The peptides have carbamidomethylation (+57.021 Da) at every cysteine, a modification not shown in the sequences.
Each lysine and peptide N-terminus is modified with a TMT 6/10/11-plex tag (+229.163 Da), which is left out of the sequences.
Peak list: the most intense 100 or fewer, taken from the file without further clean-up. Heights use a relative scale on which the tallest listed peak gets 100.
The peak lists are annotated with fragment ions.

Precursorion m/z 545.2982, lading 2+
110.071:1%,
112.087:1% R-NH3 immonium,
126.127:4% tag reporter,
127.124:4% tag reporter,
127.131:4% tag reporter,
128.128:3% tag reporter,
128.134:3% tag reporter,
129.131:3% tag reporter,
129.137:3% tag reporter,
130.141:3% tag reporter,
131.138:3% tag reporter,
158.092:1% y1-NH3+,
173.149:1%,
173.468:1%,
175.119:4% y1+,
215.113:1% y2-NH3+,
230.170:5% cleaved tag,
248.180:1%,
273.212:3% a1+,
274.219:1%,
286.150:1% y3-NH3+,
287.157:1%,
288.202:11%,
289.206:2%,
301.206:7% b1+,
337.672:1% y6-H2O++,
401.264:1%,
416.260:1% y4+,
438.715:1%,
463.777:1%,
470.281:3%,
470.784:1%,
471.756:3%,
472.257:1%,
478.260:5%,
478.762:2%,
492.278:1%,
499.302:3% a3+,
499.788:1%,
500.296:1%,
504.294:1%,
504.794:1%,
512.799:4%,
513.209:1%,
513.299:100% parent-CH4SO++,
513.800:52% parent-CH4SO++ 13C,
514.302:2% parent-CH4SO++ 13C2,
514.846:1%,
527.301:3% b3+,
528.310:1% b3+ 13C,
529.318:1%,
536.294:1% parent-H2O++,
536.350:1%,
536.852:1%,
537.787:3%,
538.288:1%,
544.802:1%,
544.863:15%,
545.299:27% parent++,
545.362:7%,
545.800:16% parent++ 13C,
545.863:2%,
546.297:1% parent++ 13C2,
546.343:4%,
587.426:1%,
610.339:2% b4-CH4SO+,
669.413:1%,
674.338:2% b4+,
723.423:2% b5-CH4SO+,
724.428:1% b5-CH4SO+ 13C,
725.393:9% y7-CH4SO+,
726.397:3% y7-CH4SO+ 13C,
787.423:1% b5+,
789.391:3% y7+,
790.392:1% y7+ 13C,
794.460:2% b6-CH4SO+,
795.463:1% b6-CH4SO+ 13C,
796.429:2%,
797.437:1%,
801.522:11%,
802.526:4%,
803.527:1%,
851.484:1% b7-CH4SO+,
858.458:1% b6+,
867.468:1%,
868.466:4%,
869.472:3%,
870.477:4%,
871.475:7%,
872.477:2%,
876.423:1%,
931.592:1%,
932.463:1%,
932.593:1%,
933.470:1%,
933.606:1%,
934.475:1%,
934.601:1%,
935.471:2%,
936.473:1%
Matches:
1. APEM(+15.99)LAGR (prob. 90%)
Mods: oxidation on M4; Share of listed intensity explained: 69%; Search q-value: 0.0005; Protein match: Putative bifunctional purine biosynthesis protein (CTHT_0057880, G0SCN7); Position in protein: 57-64; Organism: Chaetomium thermophilum

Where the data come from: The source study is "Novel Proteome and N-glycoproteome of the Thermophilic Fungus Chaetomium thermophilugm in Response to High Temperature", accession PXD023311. The sample derives from Thermochaetoides thermophila. Sample details: strain: CGMCC 3.17990; material: mycelium; medium: CCM medium; time: 3 days growth; temperature: 30, 50 and 55 °C mixed in one TMT set; fraction: 16. Digested with trypsin. Mass spectrometer: Q Exactive Plus. Fragmentation method: HCD.